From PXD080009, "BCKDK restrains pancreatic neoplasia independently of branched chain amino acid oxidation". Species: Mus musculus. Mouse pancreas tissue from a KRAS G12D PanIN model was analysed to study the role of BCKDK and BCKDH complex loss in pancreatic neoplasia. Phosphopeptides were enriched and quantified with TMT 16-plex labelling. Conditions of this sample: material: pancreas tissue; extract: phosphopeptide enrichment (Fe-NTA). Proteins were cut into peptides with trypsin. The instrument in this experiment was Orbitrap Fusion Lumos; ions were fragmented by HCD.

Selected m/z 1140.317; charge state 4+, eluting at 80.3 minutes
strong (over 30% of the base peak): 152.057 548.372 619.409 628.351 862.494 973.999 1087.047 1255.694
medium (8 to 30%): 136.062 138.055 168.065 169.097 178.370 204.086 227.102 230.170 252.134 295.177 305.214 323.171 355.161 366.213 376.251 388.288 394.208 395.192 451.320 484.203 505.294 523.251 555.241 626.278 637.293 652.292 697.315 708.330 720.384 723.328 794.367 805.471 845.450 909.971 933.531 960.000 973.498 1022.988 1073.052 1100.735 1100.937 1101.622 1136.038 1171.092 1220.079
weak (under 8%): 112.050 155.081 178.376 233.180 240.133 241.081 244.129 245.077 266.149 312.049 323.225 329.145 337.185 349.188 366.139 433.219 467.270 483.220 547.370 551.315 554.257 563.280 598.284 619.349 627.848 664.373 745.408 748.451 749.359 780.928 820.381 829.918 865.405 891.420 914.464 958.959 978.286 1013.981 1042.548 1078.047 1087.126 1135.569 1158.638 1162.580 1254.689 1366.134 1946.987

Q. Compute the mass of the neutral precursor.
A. A neutral mass of 4557.239 Da follows from (m/z − 1.00728) × 4.

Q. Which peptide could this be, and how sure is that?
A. (+304.21)-AEPEK(+304.21)S(+79.97)EGAAEEQPEPAPAPEQEAAAPGPAAGGEAPK(+304.21) (secure)

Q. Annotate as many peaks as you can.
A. [(155.081, "internal-PG"), (169.097, "internal-PA"), (227.102, "internal-EP"), (240.133, "internal-APA"), (252.134, "internal-PGP"), (266.149, "internal-PAP"), (305.214, "whole tag"), (323.171, "internal-APGP"), (329.145, "internal-QEA"), (337.185, "internal-PAPA"), (355.161, "internal-EQP"), (366.213, "y4-NH3^2"), (376.251, "b1"), (394.208, "internal-PGPAA"), (395.192, "internal-PEPA"), (451.320, "y1"), (467.270, "y7^2"), (483.220, "internal-PAAGGE"), (484.203, "internal-EEQP"), (505.294, "b2"), (523.251, "internal-PAPEQ"), (548.372, "y2"), (551.315, "y9^2"), (555.241, "internal-PEQEA"), (563.280, "internal-PEPAPA"), (619.349, "y11-H2O^2"), (619.409, "y3"), (626.278, "internal-PEQEAA"), (628.351, "y11^2"), (652.292, "internal-PAPEQE"), (745.408, "b9-H3PO4^2"), (748.451, "y4"), (780.928, "b10-H3PO4^2"), (805.471, "y5"), (829.918, "b10^2"), (845.450, "b11-H3PO4^2"), (862.494, "y6"), (909.971, "b12-H3PO4^2"), (933.531, "y7"), (958.959, "b12^2"), (973.999, "b13-H3PO4^2"), (1013.981, "b13-H2O^2"), (1022.988, "b13^2"), (1087.047, "b15-H3PO4^2"), (1101.622, "y9"), (1135.569, "b16-H3PO4^2"), (1136.038, "b15^2"), (1158.638, "y10"), (1171.092, "b17-H3PO4^2"), (1220.079, "b17^2"), (1255.694, "y11"), (1946.987, "b13-H3PO4")]